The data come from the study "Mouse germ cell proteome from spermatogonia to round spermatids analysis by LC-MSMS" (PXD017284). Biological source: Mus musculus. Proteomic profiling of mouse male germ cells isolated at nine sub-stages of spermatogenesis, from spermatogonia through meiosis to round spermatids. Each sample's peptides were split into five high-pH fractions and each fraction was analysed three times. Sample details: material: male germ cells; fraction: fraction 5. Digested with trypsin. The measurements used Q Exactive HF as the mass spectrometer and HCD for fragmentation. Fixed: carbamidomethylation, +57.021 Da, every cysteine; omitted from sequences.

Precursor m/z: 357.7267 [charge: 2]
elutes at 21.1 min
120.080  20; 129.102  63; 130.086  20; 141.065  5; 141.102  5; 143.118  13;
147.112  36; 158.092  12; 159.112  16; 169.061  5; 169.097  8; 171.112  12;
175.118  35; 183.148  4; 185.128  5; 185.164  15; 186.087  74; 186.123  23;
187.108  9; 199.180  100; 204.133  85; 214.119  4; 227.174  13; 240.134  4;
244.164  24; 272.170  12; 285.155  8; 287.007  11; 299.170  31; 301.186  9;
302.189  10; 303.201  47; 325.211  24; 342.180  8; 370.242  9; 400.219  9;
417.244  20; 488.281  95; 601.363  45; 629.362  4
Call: IIANVGK (0.99)
PTMs: none | Formula: C32H59N9O9 | Precursor error: -6.6 ppm | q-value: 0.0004 | Protein: Protein mono-ADP-ribosyltransferase PARP9 (Parp9, Q8CAS9) | Location: 170-176 | Taxon: Mus musculus
Peak annotations:
120.080  20 unassigned; 129.102  63 y1-H2O; 130.086  20 y1-NH3; 141.065  5 unassigned; 141.102  5 unassigned; 143.118  13 unassigned;
147.112  36 y1; 158.092  12 int. AN-CO; 159.112  16 unassigned; 169.061  5 unassigned; 169.097  8 unassigned; 171.112  12 unassigned;
175.118  35 unassigned; 183.148  4 unassigned; 185.128  5 int. IA; 185.164  15 unassigned; 186.087  74 int. AN; 186.123  23 y2-H2O;
187.108  9 y2-NH3; 199.180  100 a2; 204.133  85 y2; 214.119  4 int. NV; 227.174  13 b2; 240.134  4 unassigned;
244.164  24 unassigned; 272.170  12 unassigned; 285.155  8 int. ANV; 287.007  11 unassigned; 299.170  31 int. IAN; 301.186  9 y6 2+;
302.189  10 unassigned; 303.201  47 y3; 325.211  24 unassigned; 342.180  8 unassigned; 370.242  9 unassigned; 400.219  9 y4-NH3;
417.244  20 y4; 488.281  95 y5; 601.363  45 y6; 629.362  4 unassigned